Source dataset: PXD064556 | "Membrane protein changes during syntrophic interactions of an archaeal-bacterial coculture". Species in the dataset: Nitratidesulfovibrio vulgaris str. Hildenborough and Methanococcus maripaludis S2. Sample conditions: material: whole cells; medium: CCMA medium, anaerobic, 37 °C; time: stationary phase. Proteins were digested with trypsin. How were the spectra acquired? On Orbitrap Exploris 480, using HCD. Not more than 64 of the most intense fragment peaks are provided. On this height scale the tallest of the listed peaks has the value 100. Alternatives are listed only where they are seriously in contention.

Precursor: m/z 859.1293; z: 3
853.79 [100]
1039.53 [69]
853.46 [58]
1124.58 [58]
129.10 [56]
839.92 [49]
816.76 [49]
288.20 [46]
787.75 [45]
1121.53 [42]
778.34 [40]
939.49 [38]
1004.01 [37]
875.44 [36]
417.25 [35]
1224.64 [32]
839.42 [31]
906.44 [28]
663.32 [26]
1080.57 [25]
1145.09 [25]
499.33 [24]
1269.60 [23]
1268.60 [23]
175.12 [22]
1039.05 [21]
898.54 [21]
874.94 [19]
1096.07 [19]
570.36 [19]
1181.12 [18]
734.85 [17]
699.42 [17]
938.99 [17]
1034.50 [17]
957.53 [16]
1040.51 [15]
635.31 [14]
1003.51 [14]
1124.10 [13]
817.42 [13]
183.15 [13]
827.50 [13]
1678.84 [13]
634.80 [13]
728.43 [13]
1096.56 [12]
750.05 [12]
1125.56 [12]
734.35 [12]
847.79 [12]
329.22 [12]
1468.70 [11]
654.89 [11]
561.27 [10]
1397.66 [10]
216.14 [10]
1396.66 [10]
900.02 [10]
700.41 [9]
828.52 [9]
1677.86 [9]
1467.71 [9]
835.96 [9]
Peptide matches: {"KSIGLAEKAPIAQFSQKDMDELR": "50%", "KSIGLAEKAPIAQFSQKDMDEIR": "50%"}
The sequence fits with Ile and with Leu.
Neutral mass: 2574.366 Da
Peak annotations (top candidate): y1 at 175.12, y2 at 288.20, y3 at 417.25, y5 at 663.32, y6 at 778.34, y7 at 906.44, y8 at 1034.50, y9 at 1121.53, y9^2 at 561.27, y10 at 1268.60, y10^2 at 634.80, y11 at 1396.66, y12 at 1467.71, y12^2 at 734.35, y14^2 at 839.42, y15^2 at 874.94, y16^2 at 938.99, y17^2 at 1003.51, b2 at 216.14, b3 at 329.22, b5 at 499.33, b6 at 570.36, b8 at 827.50, b9 at 898.54, y10^2 isotope at 635.31, y12^2 isotope at 734.85, y14^2 isotope at 839.92, y15^2 isotope at 875.44, y10 isotope at 1269.60, y11 isotope at 1397.66